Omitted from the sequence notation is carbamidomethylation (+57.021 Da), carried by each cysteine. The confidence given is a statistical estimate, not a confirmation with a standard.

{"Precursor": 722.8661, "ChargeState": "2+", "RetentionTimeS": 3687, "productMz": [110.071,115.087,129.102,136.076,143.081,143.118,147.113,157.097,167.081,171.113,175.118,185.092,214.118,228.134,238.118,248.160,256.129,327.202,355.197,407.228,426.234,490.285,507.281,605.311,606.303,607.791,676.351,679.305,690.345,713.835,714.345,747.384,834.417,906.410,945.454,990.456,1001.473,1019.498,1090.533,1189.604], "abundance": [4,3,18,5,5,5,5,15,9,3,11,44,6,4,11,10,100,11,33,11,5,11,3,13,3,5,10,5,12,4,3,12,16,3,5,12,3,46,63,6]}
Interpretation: AAP(+15.99)VAGQSAADLETK (prob. 90%)
Molecular formula: C60H101N17O24
Error: -2.0 ppm
Intensity explained: 82%
Cleavages seen: 11 of 14
Stretches of unproven order: G6-Q7, L12-E13
Peak assignments: 147.113 [y1], 248.160 [y2], 490.285 [y4], 605.311 [y5], 676.351 [y6], 747.384 [y7], 834.417 [y8], 1019.498 [y10], 1090.533 [y11], 1189.604 [y12], 143.081 [b2], 256.129 [b3], 355.197 [b4], 426.234 [b5], 129.102 [y1-H2O], 945.454 [y9-NH3], 238.118 [b3-H2O], 115.087 [a2], 228.134 [a3], 327.202 [a4], 143.118 [internal-VA-CO], 157.097 [internal-AP(+15.99)-CO], 171.113 [internal-VA], 185.092 [internal-AP(+15.99)]

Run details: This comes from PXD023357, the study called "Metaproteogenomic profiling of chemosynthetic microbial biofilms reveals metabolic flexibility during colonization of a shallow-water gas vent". Recorded for this sample: organism: microbial mat metagenome (Epsilon- and Gammaproteobacteria); material: filamentous microbial biofilm; setting: shallow-water marine gas vent, about 3 m depth; extract: total protein, Laemmli buffer and urea, in-gel trypsin digest; method: label-free nanoLC-MS/MS, C18, Q Exactive HF, data-dependent acquisition. Digestion: trypsin.